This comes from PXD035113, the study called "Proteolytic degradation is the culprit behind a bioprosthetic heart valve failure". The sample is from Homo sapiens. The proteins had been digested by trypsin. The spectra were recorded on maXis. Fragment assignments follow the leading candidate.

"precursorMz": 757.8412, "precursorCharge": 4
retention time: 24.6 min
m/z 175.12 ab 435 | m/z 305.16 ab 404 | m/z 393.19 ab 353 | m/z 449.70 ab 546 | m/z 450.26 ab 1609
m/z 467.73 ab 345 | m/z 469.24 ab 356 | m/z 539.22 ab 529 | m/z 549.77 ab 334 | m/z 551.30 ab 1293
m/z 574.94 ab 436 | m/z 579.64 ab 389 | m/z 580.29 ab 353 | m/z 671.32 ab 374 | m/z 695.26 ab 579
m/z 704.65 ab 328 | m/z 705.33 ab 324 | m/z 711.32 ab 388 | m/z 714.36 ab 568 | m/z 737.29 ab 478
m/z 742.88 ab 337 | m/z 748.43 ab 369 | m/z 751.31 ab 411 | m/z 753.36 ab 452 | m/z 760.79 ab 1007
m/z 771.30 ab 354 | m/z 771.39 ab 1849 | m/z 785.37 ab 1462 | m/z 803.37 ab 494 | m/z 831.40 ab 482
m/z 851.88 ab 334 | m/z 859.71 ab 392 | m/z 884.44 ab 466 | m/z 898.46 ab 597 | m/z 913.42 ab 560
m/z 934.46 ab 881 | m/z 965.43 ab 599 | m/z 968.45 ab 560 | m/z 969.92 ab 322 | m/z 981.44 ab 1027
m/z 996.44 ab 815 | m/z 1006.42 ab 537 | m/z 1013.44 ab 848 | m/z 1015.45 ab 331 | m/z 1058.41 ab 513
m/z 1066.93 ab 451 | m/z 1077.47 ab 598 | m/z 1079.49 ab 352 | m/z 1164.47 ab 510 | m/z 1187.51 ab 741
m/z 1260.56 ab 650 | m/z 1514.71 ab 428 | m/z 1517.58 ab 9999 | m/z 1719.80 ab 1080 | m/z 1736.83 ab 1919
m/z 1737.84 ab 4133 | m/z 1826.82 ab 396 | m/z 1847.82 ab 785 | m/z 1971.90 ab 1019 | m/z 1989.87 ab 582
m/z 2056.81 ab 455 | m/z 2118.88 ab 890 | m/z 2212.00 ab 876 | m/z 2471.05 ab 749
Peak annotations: 175.12 y1 +R, 551.30 y5, 714.36 y6 +Y, 771.39 y7 +G, 934.46 y8 +Y, 467.73 y8(2+), 1736.83 y15, 1013.44 y17(2+) +C[Carbamidomethyl]E, 305.16 y2-17, 753.36 y7-18, 1079.49 y9-18, 1719.80 y15-17, 1847.82 y16-18
Peptide: [Carbamidomethyl]-LC[Carbamidomethyl]MGSGLNLC[Carbamidomethyl]EPNNKEGYYGYTGAFR [doubtful, 35%]